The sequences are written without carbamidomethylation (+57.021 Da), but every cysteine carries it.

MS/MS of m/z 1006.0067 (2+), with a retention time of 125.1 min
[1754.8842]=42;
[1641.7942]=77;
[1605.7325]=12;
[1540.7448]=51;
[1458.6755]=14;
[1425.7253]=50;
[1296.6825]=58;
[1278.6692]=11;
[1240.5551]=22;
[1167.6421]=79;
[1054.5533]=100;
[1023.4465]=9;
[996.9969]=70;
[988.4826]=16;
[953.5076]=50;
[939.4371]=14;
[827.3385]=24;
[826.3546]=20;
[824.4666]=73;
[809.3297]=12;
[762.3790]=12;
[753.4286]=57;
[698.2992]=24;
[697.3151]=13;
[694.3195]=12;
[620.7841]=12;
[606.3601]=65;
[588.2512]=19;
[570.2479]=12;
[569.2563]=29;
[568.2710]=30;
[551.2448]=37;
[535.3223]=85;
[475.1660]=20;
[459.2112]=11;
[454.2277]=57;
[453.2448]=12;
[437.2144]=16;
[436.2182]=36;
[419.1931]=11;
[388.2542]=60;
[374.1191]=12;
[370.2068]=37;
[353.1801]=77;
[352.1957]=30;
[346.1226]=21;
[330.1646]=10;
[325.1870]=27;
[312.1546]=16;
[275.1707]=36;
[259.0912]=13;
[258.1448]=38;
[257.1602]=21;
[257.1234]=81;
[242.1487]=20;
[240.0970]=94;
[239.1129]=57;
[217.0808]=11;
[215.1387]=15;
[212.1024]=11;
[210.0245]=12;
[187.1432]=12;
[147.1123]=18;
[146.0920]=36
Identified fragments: 147.1123 y1 | 187.1432 int(LT-CO) | 215.1387 int(LT) | 217.0808 int(TD) | 239.1129 b2-H2O | 240.0970 b2-NH3 | 242.1487 int(QL) | 257.1234 b2 | 257.1602 y2-H2O | 258.1448 y2-NH3 | 259.0912 int(EE) | 275.1707 y2 | 312.1546 int(LTD-H2O) | 330.1646 int(LTD) | 346.1226 int(TDE) | 352.1957 b3-H2O | 353.1801 b3-NH3 | 370.2068 b3 | 374.1191 int(DEE) | 388.2542 y3 | 419.1931 int(EAFA) | 437.2144 int(AFAF) | 453.2448 b4-H2O | 454.2277 b4-NH3 | 459.2112 int(LTDE) | 475.1660 int(TDEE) | 535.3223 y4 | 568.2710 b5-H2O | 569.2563 b5-NH3 | 606.3601 y5 | 697.3151 b6-H2O | 698.2992 b6-NH3 | 753.4286 y6 | 824.4666 y7 | 826.3546 b7-H2O | 827.3385 b7-NH3 | 939.4371 b8-H2O | 953.5076 y8 | 996.9969 prec-H2O^2 | 1054.5533 y9 | 1167.6421 y10 | 1240.5551 b11-H2O | 1278.6692 y11-H2O | 1296.6825 y11 | 1425.7253 y12 | 1458.6755 b13-H2O | 1540.7448 y13 | 1605.7325 b14-H2O | 1641.7942 y14 | 1754.8842 y15
Possible sequences:
- QQLTDEELTEAFAFLQK | 99%
Modified residues: none
Chemical formula: C90H139N21O31
Bond coverage: 15 of 16
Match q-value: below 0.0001
Measured neutral mass: 2009.999 Da

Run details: This sample is of Pseudomonas aeruginosa PAO1 origin. Digestion enzyme: trypsin. Instrument of acquisition: Q Exactive.